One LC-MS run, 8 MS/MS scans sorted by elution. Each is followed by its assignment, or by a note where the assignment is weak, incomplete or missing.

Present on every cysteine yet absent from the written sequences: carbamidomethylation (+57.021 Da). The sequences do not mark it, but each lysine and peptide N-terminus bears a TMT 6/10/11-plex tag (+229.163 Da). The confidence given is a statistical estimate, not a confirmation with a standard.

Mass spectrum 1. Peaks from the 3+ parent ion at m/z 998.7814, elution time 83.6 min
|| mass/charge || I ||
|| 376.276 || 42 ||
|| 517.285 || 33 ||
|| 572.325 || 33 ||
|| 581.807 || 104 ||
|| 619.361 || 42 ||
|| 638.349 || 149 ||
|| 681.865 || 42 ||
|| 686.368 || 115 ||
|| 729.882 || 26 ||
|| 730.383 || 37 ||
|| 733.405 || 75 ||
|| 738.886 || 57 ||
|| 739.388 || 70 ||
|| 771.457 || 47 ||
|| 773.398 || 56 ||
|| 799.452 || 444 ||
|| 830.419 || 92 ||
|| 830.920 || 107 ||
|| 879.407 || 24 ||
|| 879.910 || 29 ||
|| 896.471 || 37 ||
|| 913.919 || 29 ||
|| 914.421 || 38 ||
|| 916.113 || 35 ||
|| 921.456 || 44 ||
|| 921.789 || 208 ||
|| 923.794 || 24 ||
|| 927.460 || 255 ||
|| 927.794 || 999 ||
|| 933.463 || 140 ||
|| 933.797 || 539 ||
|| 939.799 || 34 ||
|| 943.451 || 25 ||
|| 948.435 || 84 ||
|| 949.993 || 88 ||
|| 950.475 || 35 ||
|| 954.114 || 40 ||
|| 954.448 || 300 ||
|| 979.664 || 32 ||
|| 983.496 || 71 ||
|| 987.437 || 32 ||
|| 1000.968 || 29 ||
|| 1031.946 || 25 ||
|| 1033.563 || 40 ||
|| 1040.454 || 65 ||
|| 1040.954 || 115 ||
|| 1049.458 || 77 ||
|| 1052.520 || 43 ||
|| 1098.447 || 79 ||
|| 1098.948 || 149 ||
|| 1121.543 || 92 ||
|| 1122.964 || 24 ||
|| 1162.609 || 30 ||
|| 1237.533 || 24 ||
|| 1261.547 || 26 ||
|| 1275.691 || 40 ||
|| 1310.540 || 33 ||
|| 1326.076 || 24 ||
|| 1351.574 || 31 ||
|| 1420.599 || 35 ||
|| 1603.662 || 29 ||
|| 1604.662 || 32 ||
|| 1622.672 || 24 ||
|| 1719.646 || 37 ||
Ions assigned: [(376.276, "y_1"), (517.285, "b_7^2"), (572.325, "b_3"), (581.807, "b_8^2"), (619.361, "y_3"), (638.349, "b_9^2"), (681.865, "b_10^2"), (686.368, "b_4"), (729.882, "b_11-18^2"), (730.383, "b_11-18^2 M+1"), (733.405, "y_4"), (738.886, "b_11^2"), (739.388, "b_11^2 M+1"), (771.457, "a_5"), (773.398, "b_12-98^2"), (799.452, "b_5"), (830.419, "b_13-98^2"), (830.920, "b_13-98^2 M+1"), (879.407, "b_13^2"), (879.910, "b_13^2 M+1"), (896.471, "y_5"), (913.919, "b_14-98^2"), (914.421, "b_14-98^2 M+1"), (983.496, "y_6"), (1033.563, "b_7"), (1049.458, "y_16-98^2"), (1052.520, "y_7-18"), (1098.447, "y_16^2"), (1098.948, "y_16^2 M+1"), (1122.964, "b_17-17^2"), (1162.609, "b_8"), (1237.533, "y_8"), (1275.691, "b_9"), (1351.574, "y_9"), (1420.599, "y_10-98"), (1719.646, "y_12")]
Best hit: DNINIPHEISNS(ph)NS(ph)SSYNNEK 0.50 / DNINIPHEISNS(ph)NSS(ph)SYNNEK 0.40
Positional isomers that this scan does not fully resolve.
Protein match: Protein phosphatase PPM4, putative (PF3D7_1249300, Q8I4U1)

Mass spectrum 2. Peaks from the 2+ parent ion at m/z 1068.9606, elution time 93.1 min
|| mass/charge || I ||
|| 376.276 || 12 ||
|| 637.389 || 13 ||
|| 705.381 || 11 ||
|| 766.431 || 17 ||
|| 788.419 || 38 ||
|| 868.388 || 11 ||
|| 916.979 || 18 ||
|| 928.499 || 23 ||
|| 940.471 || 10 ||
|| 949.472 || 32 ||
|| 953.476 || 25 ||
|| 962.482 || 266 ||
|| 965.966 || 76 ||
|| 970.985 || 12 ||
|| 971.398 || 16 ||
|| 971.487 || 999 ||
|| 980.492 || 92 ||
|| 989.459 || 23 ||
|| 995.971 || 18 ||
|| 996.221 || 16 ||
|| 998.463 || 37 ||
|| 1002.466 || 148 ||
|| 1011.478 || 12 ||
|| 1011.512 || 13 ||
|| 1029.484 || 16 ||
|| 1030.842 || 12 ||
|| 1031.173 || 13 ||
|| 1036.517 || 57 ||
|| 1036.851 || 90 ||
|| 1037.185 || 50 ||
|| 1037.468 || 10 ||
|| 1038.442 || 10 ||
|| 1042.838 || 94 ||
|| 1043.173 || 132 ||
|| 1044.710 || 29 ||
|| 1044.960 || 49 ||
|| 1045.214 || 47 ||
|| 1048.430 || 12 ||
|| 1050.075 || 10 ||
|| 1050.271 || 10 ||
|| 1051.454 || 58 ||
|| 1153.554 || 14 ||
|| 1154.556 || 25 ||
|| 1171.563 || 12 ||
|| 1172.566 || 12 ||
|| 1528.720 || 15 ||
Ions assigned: [(376.276, "y_1"), (637.389, "y_3"), (705.381, "b_4"), (766.431, "y_4"), (788.419, "b_5-98"), (868.388, "b_5-18"), (1153.554, "y_8-98")]
Best hit: TTCLT(ph)CTGS(ph)EFNK 0.55 / TTCLT(ph)CT(ph)GSEFNK 0.25
Positional isomers that this scan does not fully resolve.

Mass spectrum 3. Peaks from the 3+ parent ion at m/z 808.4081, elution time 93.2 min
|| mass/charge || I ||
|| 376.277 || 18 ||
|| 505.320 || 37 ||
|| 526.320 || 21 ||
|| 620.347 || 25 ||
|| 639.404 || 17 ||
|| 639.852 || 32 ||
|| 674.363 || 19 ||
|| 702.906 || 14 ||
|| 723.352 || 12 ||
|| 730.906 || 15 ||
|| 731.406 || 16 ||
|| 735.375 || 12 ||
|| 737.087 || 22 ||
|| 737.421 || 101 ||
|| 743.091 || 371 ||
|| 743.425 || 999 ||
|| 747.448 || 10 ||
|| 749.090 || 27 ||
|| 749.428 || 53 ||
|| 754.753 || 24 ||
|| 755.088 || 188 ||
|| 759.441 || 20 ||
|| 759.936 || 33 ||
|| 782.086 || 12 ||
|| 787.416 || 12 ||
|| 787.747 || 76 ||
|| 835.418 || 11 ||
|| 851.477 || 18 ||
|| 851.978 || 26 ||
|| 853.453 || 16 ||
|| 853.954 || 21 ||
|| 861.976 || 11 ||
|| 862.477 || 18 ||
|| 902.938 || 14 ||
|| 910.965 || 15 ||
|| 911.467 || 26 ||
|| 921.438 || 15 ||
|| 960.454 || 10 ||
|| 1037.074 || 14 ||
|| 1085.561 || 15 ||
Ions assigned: [(376.277, "y_1"), (505.320, "y_2"), (526.320, "b_3-98"), (620.347, "y_3"), (639.404, "b_4-98"), (639.852, "y_7^2"), (674.363, "y_8-98^2"), (702.906, "b_8-98^2"), (723.352, "y_8^2"), (730.906, "y_9-98^2"), (731.406, "y_9-98^2 M+1"), (735.375, "y_4"), (835.418, "y_10-17^2"), (851.477, "y_11-98^2"), (851.978, "y_11-98^2 M+1"), (853.453, "b_11-98^2"), (853.954, "b_11-98^2 M+1"), (910.965, "b_12-98^2"), (911.467, "b_12-98^2 M+1"), (921.438, "y_6")]
Best hit: NLS(ph)IQLS(ph)KGEDDEK 0.90
Protein match: Uncharacterized protein (PF3D7_1134300, Q8II21) | Residues whose order the peaks leave open: N1-L6, G9-E10

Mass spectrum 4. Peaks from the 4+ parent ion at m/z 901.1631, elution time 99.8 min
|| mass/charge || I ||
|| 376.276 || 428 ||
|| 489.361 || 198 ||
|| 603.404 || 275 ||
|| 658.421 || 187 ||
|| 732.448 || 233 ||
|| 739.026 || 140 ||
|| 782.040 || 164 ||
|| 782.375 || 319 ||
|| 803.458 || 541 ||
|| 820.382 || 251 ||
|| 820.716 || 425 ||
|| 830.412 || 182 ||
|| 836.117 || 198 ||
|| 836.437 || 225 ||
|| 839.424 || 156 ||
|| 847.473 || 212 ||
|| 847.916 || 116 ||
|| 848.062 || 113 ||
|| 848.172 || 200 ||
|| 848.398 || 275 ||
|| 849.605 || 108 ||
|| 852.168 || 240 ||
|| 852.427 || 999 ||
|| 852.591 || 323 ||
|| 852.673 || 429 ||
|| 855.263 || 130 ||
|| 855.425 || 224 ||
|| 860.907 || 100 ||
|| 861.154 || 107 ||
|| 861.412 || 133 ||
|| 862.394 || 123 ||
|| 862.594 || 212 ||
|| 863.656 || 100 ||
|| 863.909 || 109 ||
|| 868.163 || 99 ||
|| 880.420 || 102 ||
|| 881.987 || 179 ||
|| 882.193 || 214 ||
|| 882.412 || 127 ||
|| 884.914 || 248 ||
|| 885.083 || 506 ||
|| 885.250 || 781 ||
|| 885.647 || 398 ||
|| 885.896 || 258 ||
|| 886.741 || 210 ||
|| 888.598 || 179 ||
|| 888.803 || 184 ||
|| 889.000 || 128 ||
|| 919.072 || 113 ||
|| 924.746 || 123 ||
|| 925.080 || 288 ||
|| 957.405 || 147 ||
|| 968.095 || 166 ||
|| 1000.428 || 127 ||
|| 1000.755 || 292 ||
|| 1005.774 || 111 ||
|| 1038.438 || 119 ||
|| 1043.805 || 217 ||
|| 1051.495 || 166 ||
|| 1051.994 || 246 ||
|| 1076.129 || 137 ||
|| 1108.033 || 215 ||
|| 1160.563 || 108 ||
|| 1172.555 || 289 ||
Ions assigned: [(376.276, "y_1"), (489.361, "y_2"), (603.404, "y_3"), (732.448, "y_4"), (739.026, "b_17^3"), (782.040, "b_18^3"), (782.375, "b_12-17^2"), (820.382, "b_19^3"), (820.716, "b_19^3 M+1"), (847.473, "y_5"), (855.425, "b_13^2"), (957.405, "b_22^3"), (1000.428, "b_23^3"), (1000.755, "b_23^3 M+1"), (1038.438, "b_24^3"), (1051.495, "b_16^2"), (1051.994, "b_16^2 M+1"), (1076.129, "b_25^3"), (1108.033, "b_17^2"), (1160.563, "y_8-98"), (1172.555, "b_18^2")]
Best hit: RYCSSQGTTPRGEMNFLEDT(ph)DDENLK 0.90
Protein match: Zinc finger protein, putative (PF3D7_1433400, Q8ILC9) | Residues whose order the peaks leave open: R1-E13, M14-F16, T20-D21

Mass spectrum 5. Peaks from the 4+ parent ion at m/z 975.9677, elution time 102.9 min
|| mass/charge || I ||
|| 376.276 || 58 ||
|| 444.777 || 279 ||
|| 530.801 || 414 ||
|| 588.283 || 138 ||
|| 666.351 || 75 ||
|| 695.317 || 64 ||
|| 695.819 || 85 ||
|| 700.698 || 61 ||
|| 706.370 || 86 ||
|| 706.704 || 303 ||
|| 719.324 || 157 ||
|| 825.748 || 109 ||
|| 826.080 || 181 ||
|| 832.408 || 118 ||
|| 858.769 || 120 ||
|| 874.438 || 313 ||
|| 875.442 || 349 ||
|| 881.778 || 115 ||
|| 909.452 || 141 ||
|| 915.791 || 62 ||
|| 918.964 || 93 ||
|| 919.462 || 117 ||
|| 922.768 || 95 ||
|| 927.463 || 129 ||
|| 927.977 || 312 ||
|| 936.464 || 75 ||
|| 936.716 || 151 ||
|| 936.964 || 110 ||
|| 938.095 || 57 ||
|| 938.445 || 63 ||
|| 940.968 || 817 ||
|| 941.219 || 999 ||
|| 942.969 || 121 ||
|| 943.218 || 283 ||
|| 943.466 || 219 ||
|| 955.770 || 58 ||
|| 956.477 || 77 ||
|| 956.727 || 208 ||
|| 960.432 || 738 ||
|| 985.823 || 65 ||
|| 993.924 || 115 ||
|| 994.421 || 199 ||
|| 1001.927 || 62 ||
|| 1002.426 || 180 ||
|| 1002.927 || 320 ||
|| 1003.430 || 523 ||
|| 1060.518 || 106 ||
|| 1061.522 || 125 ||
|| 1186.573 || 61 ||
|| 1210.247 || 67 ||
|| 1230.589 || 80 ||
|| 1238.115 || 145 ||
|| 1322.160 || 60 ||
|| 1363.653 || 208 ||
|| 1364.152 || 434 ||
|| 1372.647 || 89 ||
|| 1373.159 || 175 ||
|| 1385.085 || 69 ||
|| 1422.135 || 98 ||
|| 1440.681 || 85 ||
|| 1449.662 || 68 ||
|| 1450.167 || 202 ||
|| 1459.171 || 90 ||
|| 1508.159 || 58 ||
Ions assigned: [(376.276, "y_1"), (444.777, "y_5^2"), (530.801, "y_7^2"), (588.283, "b_3"), (706.370, "y_13^3"), (719.324, "b_4"), (832.408, "b_5"), (1060.518, "b_7"), (1061.522, "y_23^3"), (1230.589, "b_9-98")]
Best hit: DNEMLDITS(ph)VGANDEYKYEDGDNLERK 0.50 / DNEMLDIT(ph)SVGANDEYKYEDGDNLERK 0.20 / DNEMLDITSVGANDEYKY(ph)EDGDNLERK 0.10 / DNEMLDITSVGANDEY(ph)KYEDGDNLERK 0.05
Positional isomers that this scan does not fully resolve.
Protein match: Chromodomain-helicase-DNA-binding protein 1 homolog, putative (PF3D7_1023900, Q8IJG6)

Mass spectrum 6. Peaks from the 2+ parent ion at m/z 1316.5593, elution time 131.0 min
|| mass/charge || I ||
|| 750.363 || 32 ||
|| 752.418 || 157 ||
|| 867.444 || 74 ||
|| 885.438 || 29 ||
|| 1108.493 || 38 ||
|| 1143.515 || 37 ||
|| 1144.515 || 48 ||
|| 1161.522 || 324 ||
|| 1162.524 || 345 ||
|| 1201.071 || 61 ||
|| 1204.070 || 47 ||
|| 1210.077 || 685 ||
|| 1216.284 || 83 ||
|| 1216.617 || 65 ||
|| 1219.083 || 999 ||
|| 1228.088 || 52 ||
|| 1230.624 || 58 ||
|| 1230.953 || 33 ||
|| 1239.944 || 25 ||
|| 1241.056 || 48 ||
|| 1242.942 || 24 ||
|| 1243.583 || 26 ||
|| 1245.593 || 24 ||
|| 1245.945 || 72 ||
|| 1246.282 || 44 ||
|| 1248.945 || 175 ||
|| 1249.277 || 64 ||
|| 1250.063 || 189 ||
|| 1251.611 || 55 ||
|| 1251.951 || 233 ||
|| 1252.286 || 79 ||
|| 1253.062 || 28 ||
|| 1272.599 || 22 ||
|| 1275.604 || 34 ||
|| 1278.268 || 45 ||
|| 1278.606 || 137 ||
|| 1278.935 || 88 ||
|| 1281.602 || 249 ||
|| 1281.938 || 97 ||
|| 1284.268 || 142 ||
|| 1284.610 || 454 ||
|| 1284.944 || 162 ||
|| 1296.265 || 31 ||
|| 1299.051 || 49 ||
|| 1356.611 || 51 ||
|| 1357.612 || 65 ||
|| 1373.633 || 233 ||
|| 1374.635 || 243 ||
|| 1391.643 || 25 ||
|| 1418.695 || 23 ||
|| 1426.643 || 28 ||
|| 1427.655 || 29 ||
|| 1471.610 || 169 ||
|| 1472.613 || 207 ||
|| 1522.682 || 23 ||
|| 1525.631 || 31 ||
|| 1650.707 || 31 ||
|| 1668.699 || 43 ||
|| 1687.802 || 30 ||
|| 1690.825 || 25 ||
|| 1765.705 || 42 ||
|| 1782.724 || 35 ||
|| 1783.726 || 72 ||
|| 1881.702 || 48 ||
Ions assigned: [(750.363, "b_5-98"), (752.418, "y_5"), (867.444, "y_6"), (1108.493, "b_7"), (1243.583, "y_9"), (1426.643, "y_11-98"), (1427.655, "y_11-98 M+1"), (1782.724, "b_13-98"), (1783.726, "b_13-98 M+1")]
Best hit: YNSSS(ph)FIS(ph)NFNDDGMSTK 0.35 / YNSS(ph)SFIS(ph)NFNDDGMSTK 0.30 / YNS(ph)SSFIS(ph)NFNDDGMSTK 0.25
Positional isomers that this scan does not fully resolve.
Protein match: Uncharacterized protein (PF3D7_1329500, A0A5K1K8J1)

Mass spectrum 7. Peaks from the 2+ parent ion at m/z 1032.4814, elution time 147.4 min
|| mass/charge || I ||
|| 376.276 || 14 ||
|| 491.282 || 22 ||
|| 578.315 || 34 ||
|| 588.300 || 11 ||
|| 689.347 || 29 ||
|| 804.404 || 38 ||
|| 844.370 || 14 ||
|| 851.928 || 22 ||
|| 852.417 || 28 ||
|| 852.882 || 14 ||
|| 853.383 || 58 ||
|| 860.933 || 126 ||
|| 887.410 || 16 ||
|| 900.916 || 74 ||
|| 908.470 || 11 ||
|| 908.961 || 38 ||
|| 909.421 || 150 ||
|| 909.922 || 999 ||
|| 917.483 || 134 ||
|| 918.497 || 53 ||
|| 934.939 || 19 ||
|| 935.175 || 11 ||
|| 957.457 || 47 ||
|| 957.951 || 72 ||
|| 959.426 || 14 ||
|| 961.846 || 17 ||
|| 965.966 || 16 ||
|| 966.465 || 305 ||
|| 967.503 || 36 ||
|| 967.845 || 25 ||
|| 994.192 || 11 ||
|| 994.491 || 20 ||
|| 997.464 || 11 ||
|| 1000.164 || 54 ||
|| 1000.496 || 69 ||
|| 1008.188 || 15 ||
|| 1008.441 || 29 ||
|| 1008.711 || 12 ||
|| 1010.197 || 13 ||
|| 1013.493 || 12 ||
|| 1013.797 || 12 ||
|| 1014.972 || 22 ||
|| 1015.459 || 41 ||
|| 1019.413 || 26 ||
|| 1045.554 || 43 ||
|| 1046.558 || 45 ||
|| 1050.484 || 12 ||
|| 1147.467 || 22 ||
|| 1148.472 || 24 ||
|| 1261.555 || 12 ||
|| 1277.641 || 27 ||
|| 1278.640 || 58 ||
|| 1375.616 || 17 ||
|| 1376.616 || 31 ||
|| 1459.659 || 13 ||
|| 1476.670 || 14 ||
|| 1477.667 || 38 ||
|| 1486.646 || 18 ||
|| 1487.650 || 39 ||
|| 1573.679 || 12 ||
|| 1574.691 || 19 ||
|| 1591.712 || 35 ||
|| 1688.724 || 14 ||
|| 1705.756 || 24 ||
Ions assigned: [(491.282, "b_2"), (578.315, "b_3"), (588.300, "y_5"), (689.347, "y_6"), (804.404, "b_5"), (852.417, "y_7"), (1019.413, "y_8"), (1045.554, "b_7"), (1046.558, "b_7 M+1"), (1147.467, "y_9"), (1148.472, "y_9 M+1"), (1277.641, "b_9-98"), (1375.616, "b_9"), (1476.670, "b_10"), (1486.646, "y_12"), (1573.679, "y_13"), (1574.691, "y_13 M+1")]
Best hit: FNSPEIQS(ph)YTNNILD 0.75 / FNSPEIQSY(ph)TNNILD 0.15
Positional isomers that this scan does not fully resolve.
Protein match: N-acetyltransferase, GNAT family, putative (PF3D7_1437000, Q8IL96)

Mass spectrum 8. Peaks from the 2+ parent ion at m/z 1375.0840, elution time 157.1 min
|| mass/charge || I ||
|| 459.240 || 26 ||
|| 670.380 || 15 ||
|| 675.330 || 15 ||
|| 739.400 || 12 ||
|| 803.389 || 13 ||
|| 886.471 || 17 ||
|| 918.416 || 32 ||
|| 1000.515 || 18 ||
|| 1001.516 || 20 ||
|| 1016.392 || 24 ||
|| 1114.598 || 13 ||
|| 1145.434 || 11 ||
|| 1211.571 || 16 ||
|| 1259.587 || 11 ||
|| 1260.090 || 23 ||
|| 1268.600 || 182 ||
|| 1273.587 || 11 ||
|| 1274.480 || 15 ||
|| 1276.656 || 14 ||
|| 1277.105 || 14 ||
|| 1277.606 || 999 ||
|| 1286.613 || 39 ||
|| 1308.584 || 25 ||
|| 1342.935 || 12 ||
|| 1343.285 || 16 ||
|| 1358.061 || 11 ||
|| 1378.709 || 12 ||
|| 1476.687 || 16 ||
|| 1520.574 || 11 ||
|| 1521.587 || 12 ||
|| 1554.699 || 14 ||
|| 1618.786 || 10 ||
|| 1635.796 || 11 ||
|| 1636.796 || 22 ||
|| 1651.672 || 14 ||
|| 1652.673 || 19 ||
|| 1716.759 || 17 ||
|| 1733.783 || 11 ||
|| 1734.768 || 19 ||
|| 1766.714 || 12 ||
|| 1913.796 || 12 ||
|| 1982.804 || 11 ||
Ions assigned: [(459.240, "b_2"), (670.380, "y_3"), (675.330, "b_4-98"), (739.400, "y_4-98"), (803.389, "b_5-98"), (886.471, "y_5-98"), (918.416, "b_6-98"), (1000.515, "y_6-98"), (1001.516, "y_6-98 M+1"), (1016.392, "b_6"), (1145.434, "b_7"), (1211.571, "y_7"), (1274.480, "b_8"), (1276.656, "y_8-98"), (1520.574, "b_10-18"), (1521.587, "b_10-18 M+1"), (1635.796, "y_11-98"), (1651.672, "b_11"), (1652.673, "b_11 M+1"), (1733.783, "y_11")]
Best hit: NDFS(ph)QDEETYLNFS(ph)YMK 0.99
Protein match: Uncharacterized protein (PF3D7_1122500, Q8IIE1) | Residues whose order the peaks leave open: N1-D2, F3-D6, T9-Y10, N12-S14, Y15-K17

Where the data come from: Organism: Plasmodium falciparum 3D7. Sample conditions: strain: 3D7 DiCre PP7-HA:loxP; material: schizonts (saponin-lysed parasite pellet); medium: RPMI 1640 with Albumax II in human erythrocytes; extract: SMOAC phosphopeptide enrichment, basic reversed-phase fractionation; tmt channels: vehicle (DMSO) vs rapamycin-induced PP7 disruption, 5 each; fraction: fraction 4. Digestion was done with trypsin. Measured on Orbitrap Eclipse (CID).